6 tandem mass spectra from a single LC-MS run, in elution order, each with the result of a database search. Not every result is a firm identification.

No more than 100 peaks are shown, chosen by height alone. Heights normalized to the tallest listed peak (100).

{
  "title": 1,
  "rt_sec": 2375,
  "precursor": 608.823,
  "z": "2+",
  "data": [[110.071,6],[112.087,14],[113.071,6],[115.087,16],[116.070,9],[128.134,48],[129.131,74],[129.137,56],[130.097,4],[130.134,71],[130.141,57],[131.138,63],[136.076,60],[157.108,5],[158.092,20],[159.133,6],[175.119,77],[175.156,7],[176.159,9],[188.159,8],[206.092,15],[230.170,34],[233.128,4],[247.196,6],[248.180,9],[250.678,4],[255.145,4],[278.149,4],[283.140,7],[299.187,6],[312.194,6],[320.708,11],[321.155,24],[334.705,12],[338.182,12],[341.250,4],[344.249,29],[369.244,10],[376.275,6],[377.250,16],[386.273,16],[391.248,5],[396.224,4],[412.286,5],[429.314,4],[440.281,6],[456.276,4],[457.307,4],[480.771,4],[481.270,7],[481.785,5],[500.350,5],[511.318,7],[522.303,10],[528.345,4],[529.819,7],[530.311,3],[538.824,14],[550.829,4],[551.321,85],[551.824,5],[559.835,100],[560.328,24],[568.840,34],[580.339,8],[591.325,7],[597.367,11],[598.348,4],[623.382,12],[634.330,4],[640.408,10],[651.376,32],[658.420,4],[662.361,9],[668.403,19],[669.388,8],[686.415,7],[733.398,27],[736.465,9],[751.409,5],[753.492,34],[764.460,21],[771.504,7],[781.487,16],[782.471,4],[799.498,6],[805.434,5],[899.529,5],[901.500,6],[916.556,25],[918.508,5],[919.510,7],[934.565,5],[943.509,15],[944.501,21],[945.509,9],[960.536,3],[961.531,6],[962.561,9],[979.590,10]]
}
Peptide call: (+229.16)-RAAS(+79.97)AIYR [0.99]
Elemental formula: C47[13C]4H87N15[15N]O16P
Protein's organism: Homo sapiens
Precursor neutral mass: 1215.631 Da
Order not shown by the fragments: A5-I6
Fragment assignments:
y1 +R: 175.119
y2 +Y: 338.182
y4 +AI: 522.303
b1 +(+229.16)-R: 386.273
b2 +A: 457.307
b3 +A: 528.345
y1-H2O: 157.108
y1-NH3: 158.092
y2-NH3: 321.155
y5-H3PO4: 591.325
y6-H3PO4: 662.361
y7-H3PO4: 733.398
b2-NH3: 440.281
b3-NH3: 511.318
b4-H3PO4: 597.367
b4-H3PO4++: 299.187
b5-H3PO4: 668.403
b5-H3PO4++: 334.705
b6-H3PO4: 781.487
b6-H3PO4++: 391.248
a2: 429.314
a3: 500.350
precursor-H3PO4++: 559.835
immonium R-NH3: 112.087
immonium Y: 136.076
whole tag: 230.170
tag reporter: 128.134
tag reporter: 129.131
tag reporter: 129.137
tag reporter: 130.134
tag reporter: 130.141
tag reporter: 131.138

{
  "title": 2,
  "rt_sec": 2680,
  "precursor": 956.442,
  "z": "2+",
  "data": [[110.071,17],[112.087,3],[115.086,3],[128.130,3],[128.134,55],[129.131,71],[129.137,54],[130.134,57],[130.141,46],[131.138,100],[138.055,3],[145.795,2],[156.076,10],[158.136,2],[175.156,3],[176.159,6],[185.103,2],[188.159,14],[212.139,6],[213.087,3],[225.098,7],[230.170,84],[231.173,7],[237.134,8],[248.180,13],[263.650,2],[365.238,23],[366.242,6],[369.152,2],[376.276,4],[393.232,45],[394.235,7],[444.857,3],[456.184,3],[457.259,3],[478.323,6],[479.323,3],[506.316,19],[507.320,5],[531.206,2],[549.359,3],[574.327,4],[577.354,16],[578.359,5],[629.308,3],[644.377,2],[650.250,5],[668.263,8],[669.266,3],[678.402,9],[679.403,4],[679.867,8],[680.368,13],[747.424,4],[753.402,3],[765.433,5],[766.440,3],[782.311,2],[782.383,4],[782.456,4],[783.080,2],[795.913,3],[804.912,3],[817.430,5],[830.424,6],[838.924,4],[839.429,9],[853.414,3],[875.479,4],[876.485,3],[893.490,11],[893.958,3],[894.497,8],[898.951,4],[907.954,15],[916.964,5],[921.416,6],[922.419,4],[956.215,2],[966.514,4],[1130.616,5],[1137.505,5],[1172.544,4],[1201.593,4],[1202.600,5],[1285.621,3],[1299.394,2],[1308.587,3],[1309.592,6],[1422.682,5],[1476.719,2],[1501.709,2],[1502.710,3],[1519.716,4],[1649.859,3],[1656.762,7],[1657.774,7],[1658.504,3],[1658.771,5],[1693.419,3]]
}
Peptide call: (+229.16)-YLATSQPRPDSSGS(+79.97)H [0.65]; else (+229.16)-YLATSQPRPDSS(+79.97)GSH [0.15]; else (+229.16)-YLATSQPRPDS(+79.97)SGSH [0.15]
Protein's organism: Homo sapiens
Precursor neutral mass: 1910.869 Da
Fragment assignments (first sequence):
y1 +H: 156.076
y12++: 668.263
b1 +(+229.16)-Y: 393.232
b2 +L: 506.316
b3 +A: 577.354
b4 +T: 678.402
b5 +S: 765.433
b6 +Q: 893.490
b10++: 679.867
y2-H3PO4: 225.098
y4-H3PO4: 369.152
y5-H3PO4: 456.184
y9-H3PO4: 921.416
y13-H3PO4: 1308.587
b5-H2O: 747.424
b6-H2O: 875.479
a1: 365.238
a2: 478.323
a3: 549.359
immonium H: 110.071
immonium R-NH3: 112.087
whole tag: 230.170
tag reporter: 128.130
tag reporter: 128.134
tag reporter: 129.131
tag reporter: 129.137
tag reporter: 130.134
tag reporter: 130.141
tag reporter: 131.138
whole tag isotope: 231.173
a1 isotope: 366.242
b1 isotope: 394.235
a2 isotope: 479.323
b2 isotope: 507.320
b3 isotope: 578.359
b4 isotope: 679.403
b10++ isotope: 680.368
b5 isotope: 766.440
b6-H2O isotope: 876.485
b6 isotope: 894.497
y9-H3PO4 isotope: 922.419

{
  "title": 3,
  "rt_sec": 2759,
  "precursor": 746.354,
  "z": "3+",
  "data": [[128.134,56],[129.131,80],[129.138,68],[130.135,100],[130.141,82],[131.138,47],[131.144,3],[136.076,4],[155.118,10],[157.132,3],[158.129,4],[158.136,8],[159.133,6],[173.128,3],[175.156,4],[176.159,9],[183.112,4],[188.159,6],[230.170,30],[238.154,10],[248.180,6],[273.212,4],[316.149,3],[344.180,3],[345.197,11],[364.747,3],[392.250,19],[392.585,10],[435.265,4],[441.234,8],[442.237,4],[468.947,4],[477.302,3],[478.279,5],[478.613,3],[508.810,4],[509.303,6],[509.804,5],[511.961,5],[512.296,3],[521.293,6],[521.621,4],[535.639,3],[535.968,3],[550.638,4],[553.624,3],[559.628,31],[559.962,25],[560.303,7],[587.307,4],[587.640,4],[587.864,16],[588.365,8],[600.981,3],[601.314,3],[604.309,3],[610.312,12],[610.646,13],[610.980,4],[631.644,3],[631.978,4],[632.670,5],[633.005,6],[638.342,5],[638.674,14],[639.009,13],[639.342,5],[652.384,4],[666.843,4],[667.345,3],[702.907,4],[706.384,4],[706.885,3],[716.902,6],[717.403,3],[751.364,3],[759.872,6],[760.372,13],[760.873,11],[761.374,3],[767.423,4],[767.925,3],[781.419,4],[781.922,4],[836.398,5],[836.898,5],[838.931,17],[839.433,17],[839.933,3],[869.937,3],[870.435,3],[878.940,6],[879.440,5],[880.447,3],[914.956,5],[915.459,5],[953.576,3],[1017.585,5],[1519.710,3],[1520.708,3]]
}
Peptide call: (+229.16)-DK(+229.16)K(+229.16)DEEEDM(+15.99)S(+79.97)LD [0.90]
Elemental formula: C81[13C]12H153N17[15N]3O38PS
Protein's organism: Homo sapiens
Precursor neutral mass: 2236.040 Da
Order not shown by the fragments: K2-D4, E6-D12
Fragment assignments:
b1 +(+229.16)-D: 345.197
b4++ +K(+229.16)K(+229.16)D: 587.864
b5++ +E: 652.384
y3-H3PO4: 316.149
whole tag: 230.170
tag reporter: 128.134
tag reporter: 129.131
tag reporter: 129.138
tag reporter: 130.135
tag reporter: 130.141
tag reporter: 131.138
tag reporter: 131.144
b4++ isotope: 588.365

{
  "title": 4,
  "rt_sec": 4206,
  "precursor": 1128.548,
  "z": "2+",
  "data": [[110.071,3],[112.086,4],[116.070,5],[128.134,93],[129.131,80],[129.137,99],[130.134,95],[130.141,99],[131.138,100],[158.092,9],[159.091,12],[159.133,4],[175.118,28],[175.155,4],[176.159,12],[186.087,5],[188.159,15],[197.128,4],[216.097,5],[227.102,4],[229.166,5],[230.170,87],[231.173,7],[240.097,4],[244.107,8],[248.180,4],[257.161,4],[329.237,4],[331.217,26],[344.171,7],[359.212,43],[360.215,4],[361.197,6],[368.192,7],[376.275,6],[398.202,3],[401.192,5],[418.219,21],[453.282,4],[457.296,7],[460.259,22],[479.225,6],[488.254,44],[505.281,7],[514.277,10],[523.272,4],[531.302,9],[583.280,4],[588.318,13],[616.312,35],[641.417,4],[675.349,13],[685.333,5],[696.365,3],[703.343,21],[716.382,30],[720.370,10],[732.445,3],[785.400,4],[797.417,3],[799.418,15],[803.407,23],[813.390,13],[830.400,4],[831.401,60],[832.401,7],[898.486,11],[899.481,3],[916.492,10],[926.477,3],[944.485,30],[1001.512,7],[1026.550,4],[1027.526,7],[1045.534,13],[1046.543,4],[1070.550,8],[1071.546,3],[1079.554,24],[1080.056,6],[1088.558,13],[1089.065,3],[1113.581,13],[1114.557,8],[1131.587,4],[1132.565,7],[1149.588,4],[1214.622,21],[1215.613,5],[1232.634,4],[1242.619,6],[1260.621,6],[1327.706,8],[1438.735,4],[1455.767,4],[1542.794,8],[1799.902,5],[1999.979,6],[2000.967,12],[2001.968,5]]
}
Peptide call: (+229.16)-EEQSQITSQVT(+79.97)GQIGWR [0.99]
Elemental formula: C90[13C]4H152N26[15N]O35P
Protein's organism: Homo sapiens
Precursor neutral mass: 2255.081 Da
Order not shown by the fragments: V10-T11, G12-Q13
Fragment assignments:
y1 +R: 175.118
y2 +W: 361.197
y3 +G: 418.219
y4 +I: 531.302
y6 +GQ: 716.382
b1 +(+229.16)-E: 359.212
b2 +E: 488.254
b3 +Q: 616.312
b4 +S: 703.343
b5 +Q: 831.401
b6 +I: 944.485
b7 +T: 1045.534
b8 +S: 1132.565
b9 +Q: 1260.621
y1-NH3: 158.092
y2-NH3: 344.171
y3-NH3: 401.192
y4-NH3: 514.277
y7-H3PO4: 799.418
y8-H3PO4: 898.486
y9-H3PO4: 1026.550
y10-H3PO4: 1113.581
y11-H3PO4: 1214.622
y12-H3PO4: 1327.706
y13-H3PO4: 1455.767
y14-H3PO4: 1542.794
y16-H3PO4: 1799.902
b4-H2O: 685.333
b5-H2O: 813.390
b6-H2O: 926.477
b7-H2O: 1027.526
b8-H2O: 1114.557
b9-H2O: 1242.619
a1: 331.217
a2: 460.259
a3: 588.318
a4: 675.349
a5: 803.407
a6: 916.492
a9: 1232.634
precursor-H3PO4++: 1079.554
internal GQ: 186.087
internal QS: 216.097
internal GW: 244.107
immonium R-NH3: 112.086
immonium W: 159.091
whole tag: 230.170
tag reporter: 128.134
tag reporter: 129.131
tag reporter: 129.137
tag reporter: 130.134
tag reporter: 130.141
tag reporter: 131.138
whole tag isotope: 231.173
b1 isotope: 360.215
b5 isotope: 832.401
b7 isotope: 1046.543
precursor-H3PO4++ isotope: 1080.056

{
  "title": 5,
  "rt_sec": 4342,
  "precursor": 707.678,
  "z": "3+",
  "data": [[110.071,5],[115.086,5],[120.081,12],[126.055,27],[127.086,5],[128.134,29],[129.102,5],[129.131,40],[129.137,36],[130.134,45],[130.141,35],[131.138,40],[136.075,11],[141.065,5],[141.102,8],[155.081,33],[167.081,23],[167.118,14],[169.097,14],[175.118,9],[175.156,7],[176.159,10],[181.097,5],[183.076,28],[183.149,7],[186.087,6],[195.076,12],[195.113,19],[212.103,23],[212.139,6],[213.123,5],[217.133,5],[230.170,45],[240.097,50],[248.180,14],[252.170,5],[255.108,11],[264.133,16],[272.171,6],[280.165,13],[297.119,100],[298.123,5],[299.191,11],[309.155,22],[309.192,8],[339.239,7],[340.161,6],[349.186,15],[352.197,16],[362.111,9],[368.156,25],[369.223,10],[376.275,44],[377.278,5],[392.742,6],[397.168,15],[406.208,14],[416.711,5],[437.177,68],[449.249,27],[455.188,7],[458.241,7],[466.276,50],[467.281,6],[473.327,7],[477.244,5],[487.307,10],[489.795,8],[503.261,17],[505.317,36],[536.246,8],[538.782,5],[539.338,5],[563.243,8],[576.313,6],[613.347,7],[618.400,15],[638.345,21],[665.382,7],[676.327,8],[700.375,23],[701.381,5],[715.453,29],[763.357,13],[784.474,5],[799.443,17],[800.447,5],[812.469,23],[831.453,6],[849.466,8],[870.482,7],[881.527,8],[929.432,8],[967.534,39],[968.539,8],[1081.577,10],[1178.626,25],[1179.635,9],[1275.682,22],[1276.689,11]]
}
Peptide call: (+42.01)-S(+79.97)AGGASVPPPPNPAVSFPPPR [0.99]
Elemental formula: C93H142N25O30P
Protein's organism: Homo sapiens
Precursor neutral mass: 2120.012 Da
Order not shown by the fragments: S1-P9
Fragment assignments:
y1 +R: 175.118
y2 +P: 272.171
y3 +P: 369.223
y4 +P: 466.276
y5 +F: 613.347
y6 +S: 700.375
y7 +V: 799.443
y8 +A: 870.482
y9 +P: 967.534
y10 +N: 1081.577
y11 +P: 1178.626
y12 +P: 1275.682
y12++: 638.345
y3-NH3: 352.197
y4-NH3: 449.249
b2-H3PO4: 183.076
b3-H3PO4: 240.097
b4-H3PO4: 297.119
b5-H3PO4: 368.156
b6-H3PO4: 455.188
internal AGG: 186.087
internal PPN: 309.155
internal PPPN: 406.208
internal PPNPA: 477.244
internal PPPPN: 503.261
internal PPNPAV: 576.313
immonium F: 120.081
tag reporter: 128.134
tag reporter: 129.131
tag reporter: 129.137
tag reporter: 130.134
tag reporter: 130.141
tag reporter: 131.138
b4-H3PO4 isotope: 298.123
y4 isotope: 467.281
y6 isotope: 701.381
y7 isotope: 800.447
y9 isotope: 968.539
y11 isotope: 1179.635
y12 isotope: 1276.689

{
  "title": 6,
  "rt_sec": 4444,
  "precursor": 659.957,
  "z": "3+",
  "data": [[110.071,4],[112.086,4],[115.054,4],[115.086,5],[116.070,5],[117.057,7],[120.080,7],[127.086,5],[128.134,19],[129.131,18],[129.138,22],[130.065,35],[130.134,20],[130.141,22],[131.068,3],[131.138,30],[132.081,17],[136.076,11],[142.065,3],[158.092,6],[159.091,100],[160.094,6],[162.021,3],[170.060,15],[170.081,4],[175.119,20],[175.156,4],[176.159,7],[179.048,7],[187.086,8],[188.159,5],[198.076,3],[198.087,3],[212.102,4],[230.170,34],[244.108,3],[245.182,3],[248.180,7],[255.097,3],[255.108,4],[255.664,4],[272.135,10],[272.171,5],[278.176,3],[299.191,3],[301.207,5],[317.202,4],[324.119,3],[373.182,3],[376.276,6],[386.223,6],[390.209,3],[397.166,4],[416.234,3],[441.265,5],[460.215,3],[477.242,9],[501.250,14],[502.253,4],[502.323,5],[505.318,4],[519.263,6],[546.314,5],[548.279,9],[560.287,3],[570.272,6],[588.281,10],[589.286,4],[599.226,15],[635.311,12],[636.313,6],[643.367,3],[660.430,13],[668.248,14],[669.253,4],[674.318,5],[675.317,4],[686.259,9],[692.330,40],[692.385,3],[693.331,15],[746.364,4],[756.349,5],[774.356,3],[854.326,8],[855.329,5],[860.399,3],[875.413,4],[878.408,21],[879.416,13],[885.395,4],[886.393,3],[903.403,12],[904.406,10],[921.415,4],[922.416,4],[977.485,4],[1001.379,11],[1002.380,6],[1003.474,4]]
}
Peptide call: (+229.16)-SS(+79.97)DSWEVWGSASTNR [0.90]; else (+229.16)-S(+79.97)SDSWEVWGSASTNR [0.10]
Elemental formula: C78[13C]4H122N22[15N]O32P
Protein's organism: Homo sapiens
Precursor neutral mass: 1976.849 Da
Order not shown by the fragments: S2-D3, W5-E6, T13-N14
Fragment assignments (first sequence):
y1 +R: 175.119
y3 +TN: 390.209
y4 +S: 477.242
y5 +A: 548.279
y6 +S: 635.311
y7 +G: 692.330
y8 +W: 878.408
y9 +V: 977.485
b1 +(+229.16)-S: 317.202
b3 +S(+79.97)D: 599.226
b4 +S: 686.259
b6 +WE: 1001.379
y1-NH3: 158.092
y2-NH3: 272.135
y3-NH3: 373.182
y4-NH3: 460.215
y7-H2O: 674.318
y8-H2O: 860.399
b2-H3PO4: 386.223
b3-H3PO4: 501.250
b4-H3PO4: 588.281
b4-H2O: 668.248
b5-H3PO4: 774.356
b5-H2O: 854.326
b6-H3PO4: 903.403
internal WG: 244.108
immonium R-NH3: 112.086
immonium W: 159.091
whole tag: 230.170
tag reporter: 128.134
tag reporter: 129.131
tag reporter: 129.138
tag reporter: 130.134
tag reporter: 130.141
tag reporter: 131.138
immonium W isotope: 160.094
b3-H3PO4 isotope: 502.253
b4-H3PO4 isotope: 589.286
y6 isotope: 636.313
b4-H2O isotope: 669.253
y7-H2O isotope: 675.317
y7 isotope: 693.331
b5-H2O isotope: 855.329
y8 isotope: 879.416
b6-H3PO4 isotope: 904.406
b6 isotope: 1002.380

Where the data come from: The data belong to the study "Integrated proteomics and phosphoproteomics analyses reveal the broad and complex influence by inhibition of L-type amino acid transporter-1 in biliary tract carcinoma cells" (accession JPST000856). Species: Homo sapiens. Recorded for this sample: strain: KKU-100; material: biliary tract cancer cells; extract: IMAC phosphopeptide enrichment. The digesting enzyme was trypsin. The experiment used Q Exactive as its mass spectrometer.